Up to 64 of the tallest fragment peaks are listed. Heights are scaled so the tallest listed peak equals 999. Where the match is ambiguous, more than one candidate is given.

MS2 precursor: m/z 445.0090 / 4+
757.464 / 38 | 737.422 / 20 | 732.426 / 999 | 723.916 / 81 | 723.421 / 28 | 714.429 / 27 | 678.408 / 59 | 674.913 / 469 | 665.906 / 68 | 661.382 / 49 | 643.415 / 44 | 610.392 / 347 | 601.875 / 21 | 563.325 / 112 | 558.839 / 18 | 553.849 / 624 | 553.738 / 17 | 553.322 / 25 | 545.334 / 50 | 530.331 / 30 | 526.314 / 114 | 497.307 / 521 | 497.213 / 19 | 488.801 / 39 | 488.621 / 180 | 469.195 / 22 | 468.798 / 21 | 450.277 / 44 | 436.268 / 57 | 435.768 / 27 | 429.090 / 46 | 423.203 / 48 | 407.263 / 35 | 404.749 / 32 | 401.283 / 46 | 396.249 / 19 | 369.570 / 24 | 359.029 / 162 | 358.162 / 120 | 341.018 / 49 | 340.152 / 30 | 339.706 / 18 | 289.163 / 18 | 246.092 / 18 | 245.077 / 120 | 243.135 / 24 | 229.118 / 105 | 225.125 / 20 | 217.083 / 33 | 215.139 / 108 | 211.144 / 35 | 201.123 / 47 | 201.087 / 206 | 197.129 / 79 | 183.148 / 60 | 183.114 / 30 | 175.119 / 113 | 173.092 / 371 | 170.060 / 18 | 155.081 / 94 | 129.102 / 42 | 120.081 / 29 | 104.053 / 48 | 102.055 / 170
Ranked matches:
  AEIDEILGKVRHLQR (secure)
Molecular formula: C77H133N25O23
Monoisotopic mass: 1776.0006 Da
Mass error: +3.5 ppm
Bond coverage: 10 of 14
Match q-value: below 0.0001
Protein match: Argininosuccinate lyase (argH, B2UQD9)
Protein positions: 123-137
Assignments:
757.464 / 38 (?) | 737.422 / 20 (?) | 732.426 / 999 (y12^2) | 723.916 / 81 (y12-17^2) | 723.421 / 28 (y12-18^2) | 714.429 / 27 (?) | 678.408 / 59 (?) | 674.913 / 469 (y11^2) | 665.906 / 68 (y11-18^2) | 661.382 / 49 (?) | 643.415 / 44 (?) | 610.392 / 347 (y10^2) | 601.875 / 21 (y10-17^2) | 563.325 / 112 (?) | 558.839 / 18 (?) | 553.849 / 624 (y9^2) | 553.738 / 17 (?) | 553.322 / 25 (y4) | 545.334 / 50 (y9-17^2) | 530.331 / 30 (?) | 526.314 / 114 (y13^3) | 497.307 / 521 (y8^2) | 497.213 / 19 (?) | 488.801 / 39 (?) | 488.621 / 180 (y12^3) | 469.195 / 22 (?) | 468.798 / 21 (y7^2) | 450.277 / 44 (y11^3) | 436.268 / 57 (?) | 435.768 / 27 (?) | 429.090 / 46 (?) | 423.203 / 48 (?) | 407.263 / 35 (y10^3) | 404.749 / 32 (y6^2) | 401.283 / 46 (?) | 396.249 / 19 (?) | 369.570 / 24 (y9^3) | 359.029 / 162 (?) | 358.162 / 120 (internal EID) | 341.018 / 49 (?) | 340.152 / 30 (internal EID-18) | 339.706 / 18 (?) | 289.163 / 18 (?) | 246.092 / 18 (?) | 245.077 / 120 (internal DE) | 243.135 / 24 (internal EI) | 229.118 / 105 (internal ID) | 225.125 / 20 (internal EI-18) | 217.083 / 33 (internal DE-28) | 215.139 / 108 (internal EI-28) | 211.144 / 35 (?) | 201.123 / 47 (internal ID-28) | 201.087 / 206 (b2) | 197.129 / 79 (?) | 183.148 / 60 (?) | 183.114 / 30 (?) | 175.119 / 113 (y1) | 173.092 / 371 (a2) | 170.060 / 18 (?) | 155.081 / 94 (?) | 129.102 / 42 (?) | 120.081 / 29 (?) | 104.053 / 48 (?) | 102.055 / 170 (immonium E)

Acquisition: Organism(s): Akkermansia muciniphila ATCC BAA-835. Sample conditions: strain: MucT (ATCC BAA-835); material: cells; medium: basal medium; treatment: vehicle control; time: 21 h. Digestion enzyme: trypsin. These are HCD spectra acquired on Orbitrap Exploris 480.